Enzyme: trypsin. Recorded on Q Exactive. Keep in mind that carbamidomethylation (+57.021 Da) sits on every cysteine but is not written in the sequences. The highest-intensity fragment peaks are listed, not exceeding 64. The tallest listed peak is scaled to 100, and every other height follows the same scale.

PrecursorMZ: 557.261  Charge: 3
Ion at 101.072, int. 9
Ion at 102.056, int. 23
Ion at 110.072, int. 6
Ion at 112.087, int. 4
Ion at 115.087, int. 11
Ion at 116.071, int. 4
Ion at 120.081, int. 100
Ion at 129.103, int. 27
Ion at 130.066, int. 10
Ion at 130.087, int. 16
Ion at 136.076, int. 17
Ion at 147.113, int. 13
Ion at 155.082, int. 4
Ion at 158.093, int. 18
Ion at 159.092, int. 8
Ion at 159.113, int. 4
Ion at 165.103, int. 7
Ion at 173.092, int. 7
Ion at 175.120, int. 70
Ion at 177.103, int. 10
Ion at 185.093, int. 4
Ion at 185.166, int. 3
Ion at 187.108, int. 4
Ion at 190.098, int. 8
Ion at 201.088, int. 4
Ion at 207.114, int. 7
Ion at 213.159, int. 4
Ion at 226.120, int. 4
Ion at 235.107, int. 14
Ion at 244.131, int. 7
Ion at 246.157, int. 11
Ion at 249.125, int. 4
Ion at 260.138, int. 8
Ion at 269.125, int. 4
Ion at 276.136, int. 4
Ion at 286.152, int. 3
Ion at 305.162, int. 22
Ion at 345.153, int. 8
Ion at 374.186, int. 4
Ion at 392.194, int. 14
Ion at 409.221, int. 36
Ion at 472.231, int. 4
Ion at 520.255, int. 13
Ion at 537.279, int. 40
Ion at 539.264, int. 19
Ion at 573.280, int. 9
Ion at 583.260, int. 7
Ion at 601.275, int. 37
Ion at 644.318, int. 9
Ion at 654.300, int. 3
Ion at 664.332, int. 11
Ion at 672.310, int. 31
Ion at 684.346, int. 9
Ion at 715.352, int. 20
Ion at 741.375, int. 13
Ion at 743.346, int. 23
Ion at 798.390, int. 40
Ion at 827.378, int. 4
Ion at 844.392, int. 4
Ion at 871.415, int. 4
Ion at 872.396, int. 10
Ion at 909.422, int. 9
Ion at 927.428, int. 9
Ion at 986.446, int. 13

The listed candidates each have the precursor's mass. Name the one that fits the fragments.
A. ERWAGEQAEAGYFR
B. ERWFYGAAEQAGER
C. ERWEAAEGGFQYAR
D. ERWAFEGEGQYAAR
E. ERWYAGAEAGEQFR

ERWEAAEGGFQYAR, option C. b and y ions that find a matching peak: 3 for A, 3 for B, 15 for C, 4 for D and 3 for E.

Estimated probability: 99%
Peak assignments:
immonium Q 101.072
a1 102.056
immonium R-NH3 112.087
immonium F 120.081
immonium Y 136.076
y1-NH3 158.093
immonium W 159.092
EA-CO internal 173.092
y1 175.120
EA internal 201.088
YA-CO internal 207.114
YA internal 235.107
y2 246.157
b2-NH3 269.125
FQ internal 276.136
b2 286.152
y3-NH3 392.194
y3 409.221
b3 472.231
y4-NH3 520.255
y4 537.279
a4 573.280
b4-H2O 583.260
b4 601.275
a5 644.318
b5-H2O 654.300
b5 672.310
y5 684.346
a6 715.352
y6 741.375
b6 743.346
y7 798.390
a7 844.392
b7 872.396
y8-H2O 909.422
y8 927.428
b9 986.446